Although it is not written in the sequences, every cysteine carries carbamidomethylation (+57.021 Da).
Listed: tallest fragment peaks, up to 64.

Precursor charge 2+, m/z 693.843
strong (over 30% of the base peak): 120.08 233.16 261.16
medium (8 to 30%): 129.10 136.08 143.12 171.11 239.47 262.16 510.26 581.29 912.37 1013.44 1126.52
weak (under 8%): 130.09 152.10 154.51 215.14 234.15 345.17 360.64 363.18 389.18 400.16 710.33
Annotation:
120.08 imm. F
129.10 y1-18
130.09 y1-17
215.14 LT internal
233.16 a2
234.15 y2
261.16 b2
345.17 y3-18
363.18 y3
510.26 y4
581.29 y5
710.33 y6
1013.44 y9
1126.52 y10
Leading candidate: FILTSDEAFESK
Est. probability: 0.99
Not ruled out: nothing close
Mods: none; Chemical formula: C63H95N13O22; Matched intensity: 77%; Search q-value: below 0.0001; From protein: THUMP domain-containing protein (SP_0373, A0A0H2UNG1); Taxon: Streptococcus pneumoniae; Precursor neutral mass: 1385.671 Da; Order not shown by the fragments: F1-I2, T4-D6, S11-K12

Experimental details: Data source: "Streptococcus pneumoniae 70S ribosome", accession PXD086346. organism=Streptococcus pneumoniae TIGR4. Conditions of this sample: strain: TIGR4; material: purified 70S ribosome; extract: in-gel trypsin digest, three gel slices. Peptides were generated by digestion with trypsin. Which instrument? Q Exactive HF.